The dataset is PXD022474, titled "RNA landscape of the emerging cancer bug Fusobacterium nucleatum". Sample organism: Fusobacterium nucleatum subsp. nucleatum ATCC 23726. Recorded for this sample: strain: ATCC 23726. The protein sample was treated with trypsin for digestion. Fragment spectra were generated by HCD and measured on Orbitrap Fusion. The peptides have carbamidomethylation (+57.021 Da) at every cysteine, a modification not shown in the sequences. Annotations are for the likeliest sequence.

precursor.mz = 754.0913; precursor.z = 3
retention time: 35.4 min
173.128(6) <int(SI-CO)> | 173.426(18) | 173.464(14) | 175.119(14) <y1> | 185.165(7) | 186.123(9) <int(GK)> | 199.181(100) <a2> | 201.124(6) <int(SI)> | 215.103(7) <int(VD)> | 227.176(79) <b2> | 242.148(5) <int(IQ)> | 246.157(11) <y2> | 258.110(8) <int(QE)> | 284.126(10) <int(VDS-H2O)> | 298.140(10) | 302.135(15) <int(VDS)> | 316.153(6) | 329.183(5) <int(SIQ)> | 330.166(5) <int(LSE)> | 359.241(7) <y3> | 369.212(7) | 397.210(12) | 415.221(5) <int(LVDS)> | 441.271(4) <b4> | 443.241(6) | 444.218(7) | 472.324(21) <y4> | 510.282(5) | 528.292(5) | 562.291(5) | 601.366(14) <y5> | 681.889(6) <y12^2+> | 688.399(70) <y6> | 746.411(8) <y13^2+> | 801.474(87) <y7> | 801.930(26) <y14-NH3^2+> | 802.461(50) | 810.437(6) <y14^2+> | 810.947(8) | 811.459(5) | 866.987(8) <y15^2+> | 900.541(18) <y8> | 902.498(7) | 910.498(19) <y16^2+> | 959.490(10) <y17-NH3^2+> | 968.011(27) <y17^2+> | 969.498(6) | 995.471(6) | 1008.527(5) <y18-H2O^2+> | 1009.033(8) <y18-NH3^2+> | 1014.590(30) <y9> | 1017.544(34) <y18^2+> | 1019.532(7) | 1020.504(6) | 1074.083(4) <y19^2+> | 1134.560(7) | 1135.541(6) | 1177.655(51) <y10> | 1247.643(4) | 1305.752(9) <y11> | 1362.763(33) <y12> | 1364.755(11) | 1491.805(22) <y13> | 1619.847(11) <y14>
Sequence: LLVDSIQEGKYNVLSELIAR [low] or LLVDSIQEGKYNVLSEIIAR [low]